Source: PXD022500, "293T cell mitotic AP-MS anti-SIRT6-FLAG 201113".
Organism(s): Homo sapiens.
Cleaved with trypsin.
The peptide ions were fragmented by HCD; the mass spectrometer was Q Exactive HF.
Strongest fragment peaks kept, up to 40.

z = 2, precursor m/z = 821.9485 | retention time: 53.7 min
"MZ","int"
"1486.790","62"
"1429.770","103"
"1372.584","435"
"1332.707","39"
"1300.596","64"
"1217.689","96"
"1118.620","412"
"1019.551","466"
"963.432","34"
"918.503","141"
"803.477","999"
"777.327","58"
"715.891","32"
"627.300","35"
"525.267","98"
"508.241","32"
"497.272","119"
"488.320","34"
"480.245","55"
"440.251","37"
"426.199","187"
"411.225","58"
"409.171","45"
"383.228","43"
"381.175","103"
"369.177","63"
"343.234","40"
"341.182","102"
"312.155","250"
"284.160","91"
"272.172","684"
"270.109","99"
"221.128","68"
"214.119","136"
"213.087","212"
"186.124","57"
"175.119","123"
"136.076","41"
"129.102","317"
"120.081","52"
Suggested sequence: [Carbamidomethyl]-VGPDVVTDPAFLVTR
Assignment confidence: moderate
Competing matches: none
Ions assigned:
803.477,y(7)
1019.551,y(9)
1118.620,y(10)
129.102,a(1)
312.155,PDV internal
213.087,PD internal
426.199,b(4)
918.503,y(8)
214.119,b(2)
175.119,y(1)
497.272,a(5)
1429.770,y(13)
270.109,GPD internal
525.267,b(5)
1217.689,y(11)
369.177,GPDV internal
1486.790,y(14)
411.225,PDVV internal
186.124,a(2)
120.081,F immonium
1332.707,y(12)
627.300,PDVVTD internal
488.320,y(4)